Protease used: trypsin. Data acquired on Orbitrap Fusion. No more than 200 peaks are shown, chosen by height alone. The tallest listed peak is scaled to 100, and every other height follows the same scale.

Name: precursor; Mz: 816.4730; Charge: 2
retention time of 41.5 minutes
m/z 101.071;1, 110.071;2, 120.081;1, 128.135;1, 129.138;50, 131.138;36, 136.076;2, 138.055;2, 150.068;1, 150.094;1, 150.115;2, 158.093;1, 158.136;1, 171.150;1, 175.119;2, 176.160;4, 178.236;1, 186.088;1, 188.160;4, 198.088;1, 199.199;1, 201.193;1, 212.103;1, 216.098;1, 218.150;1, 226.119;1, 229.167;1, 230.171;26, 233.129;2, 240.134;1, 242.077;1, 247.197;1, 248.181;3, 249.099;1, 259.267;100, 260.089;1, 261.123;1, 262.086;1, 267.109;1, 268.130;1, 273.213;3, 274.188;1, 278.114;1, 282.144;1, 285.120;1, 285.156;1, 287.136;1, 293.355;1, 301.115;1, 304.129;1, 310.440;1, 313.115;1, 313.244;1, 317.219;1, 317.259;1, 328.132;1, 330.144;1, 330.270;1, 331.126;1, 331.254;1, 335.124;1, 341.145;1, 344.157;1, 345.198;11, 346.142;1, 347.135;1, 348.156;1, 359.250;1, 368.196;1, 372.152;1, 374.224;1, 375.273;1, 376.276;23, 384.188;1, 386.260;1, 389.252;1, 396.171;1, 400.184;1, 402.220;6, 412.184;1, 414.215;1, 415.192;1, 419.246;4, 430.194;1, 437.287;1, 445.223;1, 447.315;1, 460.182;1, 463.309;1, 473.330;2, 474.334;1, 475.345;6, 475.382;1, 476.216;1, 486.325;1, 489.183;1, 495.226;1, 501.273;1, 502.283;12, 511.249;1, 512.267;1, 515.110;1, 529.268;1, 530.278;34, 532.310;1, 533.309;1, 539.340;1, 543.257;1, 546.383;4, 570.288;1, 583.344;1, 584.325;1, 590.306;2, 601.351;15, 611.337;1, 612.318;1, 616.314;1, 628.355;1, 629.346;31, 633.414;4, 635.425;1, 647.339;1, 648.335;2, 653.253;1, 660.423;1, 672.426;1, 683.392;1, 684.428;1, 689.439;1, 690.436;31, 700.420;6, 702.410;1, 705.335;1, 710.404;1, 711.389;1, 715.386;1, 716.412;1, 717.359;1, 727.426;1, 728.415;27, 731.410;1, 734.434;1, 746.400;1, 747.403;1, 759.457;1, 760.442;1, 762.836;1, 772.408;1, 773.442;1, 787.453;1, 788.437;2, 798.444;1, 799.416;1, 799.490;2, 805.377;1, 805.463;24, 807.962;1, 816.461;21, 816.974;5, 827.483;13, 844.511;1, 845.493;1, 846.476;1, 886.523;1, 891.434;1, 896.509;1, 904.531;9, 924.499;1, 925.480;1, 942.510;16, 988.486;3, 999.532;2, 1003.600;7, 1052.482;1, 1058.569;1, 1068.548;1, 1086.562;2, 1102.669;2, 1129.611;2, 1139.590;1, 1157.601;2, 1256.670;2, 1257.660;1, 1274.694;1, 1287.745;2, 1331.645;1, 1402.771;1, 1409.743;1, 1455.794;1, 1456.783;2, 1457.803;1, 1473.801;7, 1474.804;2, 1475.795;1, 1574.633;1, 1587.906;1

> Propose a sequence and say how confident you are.
#1 [TMT6plex]-DGQVVVN[Deamidated]GSAVK[TMT6plex] (confidence 99%)

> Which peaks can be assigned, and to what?
376.28: y1, 475.35: y2, 546.38: y3, 633.41: y4, 690.44: y5, 805.46: y6, 904.53: y7, 1003.60: y8, 1102.67: y9, 1287.75: y11, 345.20: b1, 402.22: b2, 530.28: b3, 629.35: b4, 728.42: b5, 827.48: b6, 942.51: b7, 999.53: b8, 1086.56: b9, 1157.60: b10, 1256.67: b11, 359.25: y1-NH3, 672.43: y5-H2O, 787.45: y6-H2O, 788.44: y6-NH3, 886.52: y7-H2O, 512.27: b3-H2O, 611.34: b4-H2O, 612.32: b4-NH3, 710.40: b5-H2O, 711.39: b5-NH3, 924.50: b7-H2O, 925.48: b7-NH3, 1068.55: b9-H2O, 1139.59: b10-H2O, 374.22: a2, 502.28: a3, 601.35: a4, 700.42: a5, 799.49: a6, 1058.57: a9, 1129.61: a10, 807.96: precursor-NH3²⁺, 158.09: int. GQ-CO, 186.09: int. GQ, 198.09: int. GSA-H2O, 216.10: int. GSA, 242.08: int. N[Deamidated]GS-H2O, 260.09: int. N[Deamidated]GS, 285.16: int. GQV, 331.13: int. N[Deamidated]GSA, 101.07: Imm-Q, 230.17: tag ion, 128.14: reporter ion, 129.14: reporter ion, 131.14: reporter ion